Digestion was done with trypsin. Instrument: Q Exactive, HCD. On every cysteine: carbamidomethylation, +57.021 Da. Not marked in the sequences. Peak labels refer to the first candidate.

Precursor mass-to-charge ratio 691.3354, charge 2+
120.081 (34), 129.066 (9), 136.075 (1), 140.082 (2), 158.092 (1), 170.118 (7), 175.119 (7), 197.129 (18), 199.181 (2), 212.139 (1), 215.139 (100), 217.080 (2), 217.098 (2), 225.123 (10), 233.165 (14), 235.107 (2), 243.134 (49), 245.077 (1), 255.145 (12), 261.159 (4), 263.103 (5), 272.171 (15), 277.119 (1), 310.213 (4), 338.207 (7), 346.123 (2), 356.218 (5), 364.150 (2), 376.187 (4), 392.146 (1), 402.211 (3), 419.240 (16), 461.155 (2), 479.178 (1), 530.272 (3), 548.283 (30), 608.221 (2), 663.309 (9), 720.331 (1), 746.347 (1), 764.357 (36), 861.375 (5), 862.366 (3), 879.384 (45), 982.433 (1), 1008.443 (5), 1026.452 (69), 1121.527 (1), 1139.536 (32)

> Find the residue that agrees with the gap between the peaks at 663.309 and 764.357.
The interval measures 101.048 and matches threonine (T), residue mass 101.048.

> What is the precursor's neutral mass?
The expression (m/z − 1.00728) × 2 evaluates to 1380.656 Da.

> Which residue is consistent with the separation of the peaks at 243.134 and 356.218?
Taking the difference yields 113.084, in agreement with leucine or isoleucine (L/I), residue mass 113.084.

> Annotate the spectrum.
- imm F, 120.08
- y1-NH3, 158.09
- y1, 175.12
- a2, 215.14
- DT internal, 217.08
- b2-H2O, 225.12
- IF-CO internal, 233.17
- FD-CO internal, 235.11
- b2, 243.13
- DE internal, 245.08
- y2-NH3, 255.15
- IF internal, 261.16
- FD internal, 263.10
- y2, 272.17
- EF internal, 277.12
- b3-H2O, 338.21
- TDE internal, 346.12
- b3, 356.22
- FDT internal, 364.15
- IFD internal, 376.19
- DEF internal, 392.15
- y3-NH3, 402.21
- y3, 419.24
- DTDE internal, 461.16
- FDTD internal, 479.18
- y4-H2O, 530.27
- y4, 548.28
- y5, 663.31
- y6-H2O, 746.35
- y6, 764.36
- y7-H2O, 861.38
- y7, 879.38
- y8-H2O, 1008.44
- y8, 1026.45
- y9-H2O, 1121.53
- y9, 1139.54

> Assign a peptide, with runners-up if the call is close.
EIIFDTDEFPR [firm, 99%]

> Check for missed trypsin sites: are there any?
No, none.

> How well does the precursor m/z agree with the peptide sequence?
Using the theoretical m/z of 691.3353, one obtains an error of +0.1 ppm.